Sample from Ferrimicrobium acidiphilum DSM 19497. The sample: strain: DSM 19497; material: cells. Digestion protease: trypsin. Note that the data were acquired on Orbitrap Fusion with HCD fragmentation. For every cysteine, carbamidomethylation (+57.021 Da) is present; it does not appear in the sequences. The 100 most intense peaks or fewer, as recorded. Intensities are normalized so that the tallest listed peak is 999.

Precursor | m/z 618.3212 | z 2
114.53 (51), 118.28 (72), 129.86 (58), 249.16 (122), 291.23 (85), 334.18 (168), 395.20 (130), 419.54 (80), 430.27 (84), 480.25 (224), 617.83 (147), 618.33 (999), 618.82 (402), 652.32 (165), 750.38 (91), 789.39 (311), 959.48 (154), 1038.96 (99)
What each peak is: 652.32 y6, 789.39 y7, 395.20 y7²⁺, 959.48 y9, 480.25 y9²⁺, 334.18 b3, 249.16 a2, 618.33 prec²⁺, 618.82 prec²⁺ isotope
Potential peptides: {"YLGIHAMAFGR": "good"}
Mods: none
Molecular formula: C57H86N16O13S
Theoretical neutral mass: 1234.6281 Da
Mass error: -0.2 ppm
Share of listed intensity explained: 78%
Bonds covered: 4 of 10
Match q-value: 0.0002
Source protein: Putative oxidoreductasec (FEAC_04140, A0A0D8FWK3)
Position in protein: 77-87
Order not fixed by the main ion series: Y1-L2, A6-R11